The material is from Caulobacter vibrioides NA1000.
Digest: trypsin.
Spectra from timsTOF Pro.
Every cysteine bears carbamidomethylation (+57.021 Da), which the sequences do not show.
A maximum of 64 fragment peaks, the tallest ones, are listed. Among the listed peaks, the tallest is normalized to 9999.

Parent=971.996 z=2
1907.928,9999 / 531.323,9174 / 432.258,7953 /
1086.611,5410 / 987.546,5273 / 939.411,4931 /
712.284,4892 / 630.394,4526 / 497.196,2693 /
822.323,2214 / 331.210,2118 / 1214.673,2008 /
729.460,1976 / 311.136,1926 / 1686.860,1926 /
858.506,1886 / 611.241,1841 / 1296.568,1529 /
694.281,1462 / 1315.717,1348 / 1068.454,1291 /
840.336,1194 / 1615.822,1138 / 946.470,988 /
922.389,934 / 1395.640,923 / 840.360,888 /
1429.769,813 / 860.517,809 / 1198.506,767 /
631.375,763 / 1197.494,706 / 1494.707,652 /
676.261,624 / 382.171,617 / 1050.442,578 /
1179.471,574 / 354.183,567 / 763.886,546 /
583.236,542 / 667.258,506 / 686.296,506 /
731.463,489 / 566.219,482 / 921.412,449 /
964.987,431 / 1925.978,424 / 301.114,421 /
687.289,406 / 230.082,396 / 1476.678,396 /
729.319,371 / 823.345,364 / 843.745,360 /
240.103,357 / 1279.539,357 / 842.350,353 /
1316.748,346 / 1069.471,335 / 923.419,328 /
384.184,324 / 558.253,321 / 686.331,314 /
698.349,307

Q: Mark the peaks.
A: 331.210 [y3] | 432.258 [y4] | 531.323 [y5] | 630.394 [y6] | 729.460 [y7] | 858.506 [y8] | 987.546 [y9] | 1086.611 [y10] | 1214.673 [y11] | 1315.717 [y12] | 1429.769 [y13] | 1615.822 [y15] | 1686.860 [y16] | 729.319 [b7] | 763.886 [y14-H2O(2+)] | 311.136 [b3-NH3] | 382.171 [b4-NH3] | 497.196 [b5-NH3] | 611.241 [b6-NH3] | 712.284 [b7-NH3] | 840.360 [b8-NH3] | 939.411 [b9-NH3] | 1068.454 [b10-NH3] | 1197.494 [b11-NH3] | 1296.568 [b12-NH3] | 1395.640 [b13-NH3] | 1494.707 [b14-NH3] | 301.114 [internal ADN] | 1198.506 [b11-NH3 13C]

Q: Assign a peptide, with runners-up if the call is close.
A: QQAADNTQVEEVVVTGVR (very strong)

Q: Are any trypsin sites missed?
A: The peptide contains none.

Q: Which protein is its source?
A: TonB-dependent receptor (CCNA_01021, A0A0H3C6A4), residues 34 to 51.

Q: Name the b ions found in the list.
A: b7.

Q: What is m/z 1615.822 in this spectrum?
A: The signal at m/z 1615.822 corresponds to y15, namely the last 15 residues (ADNTQVEEVVVTGVR), charge 1+.